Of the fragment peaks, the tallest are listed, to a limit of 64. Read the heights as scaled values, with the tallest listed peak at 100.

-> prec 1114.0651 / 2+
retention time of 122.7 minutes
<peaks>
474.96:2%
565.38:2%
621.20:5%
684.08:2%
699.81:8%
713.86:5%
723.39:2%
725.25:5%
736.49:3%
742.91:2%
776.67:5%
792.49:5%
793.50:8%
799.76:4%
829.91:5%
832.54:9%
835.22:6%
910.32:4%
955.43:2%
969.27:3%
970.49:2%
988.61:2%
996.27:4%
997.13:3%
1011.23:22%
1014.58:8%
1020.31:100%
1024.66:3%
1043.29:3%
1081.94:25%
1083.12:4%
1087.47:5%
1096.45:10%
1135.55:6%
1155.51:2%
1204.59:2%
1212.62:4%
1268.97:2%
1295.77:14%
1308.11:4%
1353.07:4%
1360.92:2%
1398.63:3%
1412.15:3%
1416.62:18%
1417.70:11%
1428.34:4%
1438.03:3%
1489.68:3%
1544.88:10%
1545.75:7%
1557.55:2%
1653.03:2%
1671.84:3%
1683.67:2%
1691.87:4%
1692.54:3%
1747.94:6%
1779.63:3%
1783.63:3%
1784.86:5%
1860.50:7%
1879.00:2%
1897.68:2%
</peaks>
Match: TSPYSFQGM[Oxidation]GADGLELLLLAK (99%)
Elemental formula: C100H159N23O32S | Monoisotopic mass: 2226.1242 Da | Precursor mass error: -3.8 ppm | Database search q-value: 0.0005 | Taxon: Eubacterium maltosivorans | Observed mass: 2226.116 Da
Interpreted peaks:
<peaks>
474.96:2% n/a
565.38:2% n/a
621.20:5% n/a
684.08:2% n/a
699.81:8% n/a
713.86:5% n/a
723.39:2% n/a
725.25:5% n/a
736.49:3% n/a
742.91:2% n/a
776.67:5% n/a
792.49:5% n/a
793.50:8% b(7)-H2O
799.76:4% n/a
829.91:5% n/a
832.54:9% n/a
835.22:6% n/a
910.32:4% n/a
955.43:2% n/a
969.27:3% n/a
970.49:2% n/a
988.61:2% n/a
996.27:4% n/a
997.13:3% n/a
1011.23:22% y(19)-H2O++
1014.58:8% n/a
1020.31:100% y(19)++
1024.66:3% n/a
1043.29:3% n/a
1081.94:25% n/a
1083.12:4% n/a
1087.47:5% n/a
1096.45:10% n/a
1135.55:6% n/a
1155.51:2% n/a
1204.59:2% n/a
1212.62:4% y(12)
1268.97:2% n/a
1295.77:14% n/a
1308.11:4% n/a
1353.07:4% n/a
1360.92:2% n/a
1398.63:3% y(14)-H2O
1412.15:3% n/a
1416.62:18% y(14)
1417.70:11% y(14) M+1
1428.34:4% n/a
1438.03:3% n/a
1489.68:3% n/a
1544.88:10% y(15)
1545.75:7% y(15) M+1
1557.55:2% b(15)
1653.03:2% n/a
1671.84:3% n/a
1683.67:2% n/a
1691.87:4% y(16)
1692.54:3% n/a
1747.94:6% n/a
1779.63:3% n/a
1783.63:3% b(17)
1784.86:5% n/a
1860.50:7% n/a
1879.00:2% b(18)-H2O
1897.68:2% n/a
</peaks>

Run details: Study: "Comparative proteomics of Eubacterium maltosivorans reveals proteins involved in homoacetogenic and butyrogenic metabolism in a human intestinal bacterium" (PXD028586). Sample source (organism): Eubacterium maltosivorans. Eubacterium maltosivorans, a human intestinal acetogen, was grown on lactate plus acetate, on H2/CO2, or on glucose to find proteins involved in lactate use and in the Wood-Ljungdahl pathway. Cell proteomes from each growth condition (three biological replicates each) were compared. Enzyme: trypsin. Tandem mass spectra were obtained on LTQ Orbitrap by means of CID fragmentation. Fragments were measured at unit resolution, so match them within 0.5 m/z.